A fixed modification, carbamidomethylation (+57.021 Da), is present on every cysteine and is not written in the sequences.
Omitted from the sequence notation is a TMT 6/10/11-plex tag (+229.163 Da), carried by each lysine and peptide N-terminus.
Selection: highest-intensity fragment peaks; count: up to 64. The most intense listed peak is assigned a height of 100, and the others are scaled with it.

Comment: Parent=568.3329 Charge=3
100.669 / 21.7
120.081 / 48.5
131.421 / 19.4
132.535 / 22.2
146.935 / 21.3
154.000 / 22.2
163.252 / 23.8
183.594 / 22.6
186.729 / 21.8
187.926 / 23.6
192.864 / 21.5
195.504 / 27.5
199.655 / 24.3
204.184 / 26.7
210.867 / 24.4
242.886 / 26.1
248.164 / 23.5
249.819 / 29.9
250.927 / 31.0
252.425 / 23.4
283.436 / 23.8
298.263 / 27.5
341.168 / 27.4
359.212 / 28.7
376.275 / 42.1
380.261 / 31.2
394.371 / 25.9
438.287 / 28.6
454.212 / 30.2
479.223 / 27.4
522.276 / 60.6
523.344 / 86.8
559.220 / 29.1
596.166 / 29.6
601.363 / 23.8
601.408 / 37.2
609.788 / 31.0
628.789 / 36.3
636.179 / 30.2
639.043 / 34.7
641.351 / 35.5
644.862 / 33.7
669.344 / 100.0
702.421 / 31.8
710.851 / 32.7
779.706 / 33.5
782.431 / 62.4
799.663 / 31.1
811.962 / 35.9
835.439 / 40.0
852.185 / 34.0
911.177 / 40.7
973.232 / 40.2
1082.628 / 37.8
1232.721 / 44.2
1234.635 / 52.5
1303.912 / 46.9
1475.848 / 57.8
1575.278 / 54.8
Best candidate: EYFIIDAVFK - 0.99
Theoretical neutral mass: 1701.9747 Da
Protein: Uncharacterized protein (MGAL_10B051171, A0A8B6FB57)
Protein's organism: Mytilus galloprovincialis
Order not fixed by the main ion series: I5-V8
Peak identities: 669.344 b3; 523.344 y2; 782.431 b4; 522.276 b2; 120.081 imm(F); 376.275 y1; 641.351 a3; 359.212 b1

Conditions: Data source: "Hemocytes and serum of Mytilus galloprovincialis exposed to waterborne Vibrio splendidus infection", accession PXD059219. Organism: Mytilus galloprovincialis. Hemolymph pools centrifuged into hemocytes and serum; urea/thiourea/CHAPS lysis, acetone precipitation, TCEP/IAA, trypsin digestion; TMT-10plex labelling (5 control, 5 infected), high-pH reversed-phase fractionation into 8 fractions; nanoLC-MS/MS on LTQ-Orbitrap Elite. Recorded for this sample: run type: fraction series; material: hemocytes; tmt mix: 5 control and 5 Vibrio splendidus infected pools; fraction: high pH fraction 6. Proteolysis was carried out with trypsin. Measurements were performed with LTQ Orbitrap Elite as the instrument.